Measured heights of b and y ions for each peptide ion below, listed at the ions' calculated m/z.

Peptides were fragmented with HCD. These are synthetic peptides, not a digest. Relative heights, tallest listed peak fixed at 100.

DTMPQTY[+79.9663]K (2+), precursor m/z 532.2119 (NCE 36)
	147.11/8.0 [y(1)]
	217.08/37.0 [b(2)]
	358.65/44.0 [y(5) 2+]
	390.14/19.0 [y(2)]
	424.17/4.0 [y(6) 2+]
	491.19/45.0 [y(3)]
	619.25/7.0 [y(4)]
	716.30/100.0 [y(5)]
	847.34/11.0 [y(6)]

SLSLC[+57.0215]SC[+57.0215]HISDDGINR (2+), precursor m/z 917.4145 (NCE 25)
	175.12/15.0 [y(1)]
	201.12/13.0 [b(2)]
	288.16/19.0 [b(3)]
	289.16/22.0 [y(2)]
	401.24/7.0 [b(4)]
	459.27/100.0 [y(4)]
	561.27/7.0 [b(5)]
	574.29/67.0 [y(5)]
	593.77/5.0 [y(10) 2+]
	689.32/18.0 [y(6)]
	717.30/40.0 [y(12) 2+]
	773.84/29.0 [y(13) 2+]
	776.35/96.0 [y(7)]
	808.33/9.0 [b(7)]
	817.36/99.0 [y(14) 2+]
	873.90/5.0 [y(15) 2+]
	889.44/34.0 [y(8)]
	945.39/35.0 [b(8)]
	1026.50/41.0 [y(9)]
	1058.48/55.0 [b(9)]
	1145.51/12.0 [b(10)]
	1186.53/20.0 [y(10)]
	1260.53/32.0 [b(11)]
	1273.56/44.0 [y(11)]
	1375.56/41.0 [b(12)]
	1433.59/34.0 [y(12)]
	1545.67/6.0 [b(14)]
	1633.71/4.0 [y(14)]
	1659.71/6.0 [b(15)]

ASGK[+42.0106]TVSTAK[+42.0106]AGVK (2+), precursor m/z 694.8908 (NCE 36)
	147.11/11.0 [y(1)]
	159.08/10.0 [b(2)]
	246.18/3.0 [y(2)]
	303.20/24.0 [y(3)]
	374.24/39.0 [y(4)]
	386.20/13.0 [b(4)]
	487.25/6.0 [b(5)]
	544.35/22.0 [y(5)]
	586.32/2.0 [b(6)]
	615.38/20.0 [y(6)]
	716.43/27.0 [y(7)]
	803.46/100.0 [y(8)]
	902.53/54.0 [y(9)]
	1003.58/79.0 [y(10)]
	1173.68/2.0 [y(11)]
	1230.71/1.0 [y(12)]